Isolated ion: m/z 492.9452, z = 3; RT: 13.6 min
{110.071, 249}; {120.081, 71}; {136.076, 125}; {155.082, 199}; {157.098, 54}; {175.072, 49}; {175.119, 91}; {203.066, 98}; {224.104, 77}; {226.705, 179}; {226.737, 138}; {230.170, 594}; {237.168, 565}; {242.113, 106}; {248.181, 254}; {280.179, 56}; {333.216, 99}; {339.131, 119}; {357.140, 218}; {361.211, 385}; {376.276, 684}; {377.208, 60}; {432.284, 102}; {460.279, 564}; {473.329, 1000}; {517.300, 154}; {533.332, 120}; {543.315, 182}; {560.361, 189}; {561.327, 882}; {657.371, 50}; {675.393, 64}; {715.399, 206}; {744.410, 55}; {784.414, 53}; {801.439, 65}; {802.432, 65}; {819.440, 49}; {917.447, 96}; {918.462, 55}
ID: [+229.1629]-MVTPGSDSPK[+229.1629] [90%]
Modified residues: a TMT 6/10/11-plex tag on the N-terminus and a TMT 6/10/11-plex tag on K10; Monoisotopic mass: 1475.8060 Da; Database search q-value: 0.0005; Measured neutral mass: 1475.814 Da; Cleavage: one end was not made by the enzyme; Order taken from the database: none
Fragment matches:
{110.071, 249} "unassigned"; {120.081, 71} "unassigned"; {136.076, 125} "unassigned"; {155.082, 199} "int(PG)"; {157.098, 54} "unassigned"; {175.072, 49} "int(SD-CO)"; {175.119, 91} "unassigned"; {203.066, 98} "int(SD)"; {224.104, 77} "int(PGS-H2O)"; {226.705, 179} "unassigned"; {226.737, 138} "unassigned"; {230.170, 594} "whole tag"; {237.168, 565} "y2^2"; {242.113, 106} "int(PGS)"; {248.181, 254} "unassigned"; {280.179, 56} "unassigned"; {333.216, 99} "a1"; {339.131, 119} "unassigned"; {357.140, 218} "int(PGSD)"; {361.211, 385} "b1"; {376.276, 684} "y1"; {377.208, 60} "unassigned"; {432.284, 102} "a2"; {460.279, 564} "b2"; {473.329, 1000} "y2"; {517.300, 154} "unassigned"; {533.332, 120} "a3"; {543.315, 182} "b3-H2O"; {560.361, 189} "y3"; {561.327, 882} "b3"; {657.371, 50} "y4-H2O"; {675.393, 64} "y4"; {715.399, 206} "b5"; {744.410, 55} "y5-H2O"; {784.414, 53} "unassigned"; {801.439, 65} "y6-H2O"; {802.432, 65} "b6"; {819.440, 49} "y6"; {917.447, 96} "unassigned"; {918.462, 55} "unassigned"

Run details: This sample is of Arabidopsis thaliana origin. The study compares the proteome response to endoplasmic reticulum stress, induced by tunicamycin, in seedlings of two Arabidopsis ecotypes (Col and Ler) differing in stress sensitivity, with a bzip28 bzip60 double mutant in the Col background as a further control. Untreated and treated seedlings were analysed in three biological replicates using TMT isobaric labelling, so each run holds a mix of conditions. Recorded for this sample: material: whole seedlings. Digestion enzyme: trypsin. How were the spectra acquired? On Q Exactive, using HCD.